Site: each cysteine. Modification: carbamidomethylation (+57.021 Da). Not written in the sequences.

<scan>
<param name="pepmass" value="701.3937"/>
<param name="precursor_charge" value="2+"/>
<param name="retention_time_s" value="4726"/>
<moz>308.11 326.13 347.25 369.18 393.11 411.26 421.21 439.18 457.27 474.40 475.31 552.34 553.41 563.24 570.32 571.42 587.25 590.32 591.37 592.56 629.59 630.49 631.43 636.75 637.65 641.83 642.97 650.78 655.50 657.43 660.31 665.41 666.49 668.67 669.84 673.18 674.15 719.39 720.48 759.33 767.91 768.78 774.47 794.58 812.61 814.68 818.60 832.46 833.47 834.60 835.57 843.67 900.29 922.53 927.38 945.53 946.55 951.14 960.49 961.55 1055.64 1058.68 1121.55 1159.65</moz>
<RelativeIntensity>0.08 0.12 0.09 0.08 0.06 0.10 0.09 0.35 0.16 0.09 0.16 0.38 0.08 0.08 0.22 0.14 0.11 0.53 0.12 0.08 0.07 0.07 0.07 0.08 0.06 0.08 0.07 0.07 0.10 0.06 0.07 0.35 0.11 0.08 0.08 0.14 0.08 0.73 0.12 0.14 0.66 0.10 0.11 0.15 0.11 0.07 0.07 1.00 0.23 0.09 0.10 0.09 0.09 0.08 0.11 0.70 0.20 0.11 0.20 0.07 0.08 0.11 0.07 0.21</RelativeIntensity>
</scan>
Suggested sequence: EITILLEN[Deamidated]QSLK, probability 0.98
PTMs: deamidation on N8; Chemical formula: C62H108N14O22; Mass error: -2.4 ppm; Cleavages seen: 8 of 11; Source protein: 50S ribosomal protein L6 (rpl6, Q601J9); Protein positions: 40-51; Species: Mesomycoplasma hyopneumoniae; Neutral mass: 1400.773 Da; Order not shown by the fragments: E1-I2, S10-K12
Interpreted peaks: b3-H2O = 326.13, y3 = 347.25, b4-H2O = 439.18, b4 = 457.27, y4 = 475.31, b5-H2O = 552.34, b5-H2O 13C = 553.41, b5 = 570.32, y5 = 590.32, y5 13C = 591.37, b6-H2O = 665.41, b6-H2O 13C = 666.49, y6 = 719.39, y6 13C = 720.48, b7 = 812.61, y7 = 832.46, y7 13C = 833.47, y8 = 945.53, y8 13C = 946.55, b9 = 1055.64, y9 = 1058.68, y10 = 1159.65

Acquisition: Species in the dataset: Mesomycoplasma hyopneumoniae 232 and Mycoplasma feriruminatoris. The sample: strain: 232; material: cells; medium: Hayflick medium without glucose with 0.5% sodium pyruvate; time: 48 h growth. The protease used was trypsin. The instrument in this experiment was LTQ Orbitrap Velos; ions were fragmented by CID. Fragments were measured at unit resolution, so match them within 0.5 m/z.